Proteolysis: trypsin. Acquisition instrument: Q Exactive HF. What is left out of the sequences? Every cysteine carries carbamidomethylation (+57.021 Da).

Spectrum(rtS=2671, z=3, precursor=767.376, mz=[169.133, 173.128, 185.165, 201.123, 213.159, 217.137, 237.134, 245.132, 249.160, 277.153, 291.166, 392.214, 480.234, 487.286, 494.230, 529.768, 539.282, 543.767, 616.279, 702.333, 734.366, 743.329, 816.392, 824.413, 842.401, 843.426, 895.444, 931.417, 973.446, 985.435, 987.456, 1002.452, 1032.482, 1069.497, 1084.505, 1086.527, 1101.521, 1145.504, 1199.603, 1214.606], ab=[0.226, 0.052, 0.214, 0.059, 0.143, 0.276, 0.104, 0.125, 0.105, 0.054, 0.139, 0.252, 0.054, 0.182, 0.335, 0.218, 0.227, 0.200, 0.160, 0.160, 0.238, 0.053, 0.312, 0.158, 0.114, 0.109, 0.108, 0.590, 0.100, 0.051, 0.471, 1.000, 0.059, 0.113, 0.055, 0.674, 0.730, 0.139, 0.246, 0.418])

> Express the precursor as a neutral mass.
2299.106 Da [(m/z − 1.00728) × 3].

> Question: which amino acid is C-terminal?
K (lysine).

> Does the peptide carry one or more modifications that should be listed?
None to report.

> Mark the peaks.
y3 291.166; y4 392.214; y5 539.282; y7 816.392; y8 931.417; y9 1002.452; y10 1101.521; y11 1214.606; b2 245.132; b5 616.279; b8 987.456; b8^2+ 494.230; b9 1086.527; b9^2+ 543.767; b10 1199.603; y9-NH3 985.435; y10-NH3 1084.505; b9-NH3 1069.497; b13-NH3^2+ 734.366; a2 217.137; int. VI-CO 185.165; int. VI 213.159

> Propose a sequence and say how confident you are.
LMQNEKNEVIVADNYFTGSK (confidence 99%)

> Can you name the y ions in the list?
y3, y4, y5, y7, y8, y9, y10 and y11.

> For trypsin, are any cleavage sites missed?
After K6; 1 in total.

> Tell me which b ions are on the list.
b2, b5, b8, b9 and b10.

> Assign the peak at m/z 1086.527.
The peak at m/z 1086.527 is b9: the first 9 residues (LMQNEKNEV), charge 1+.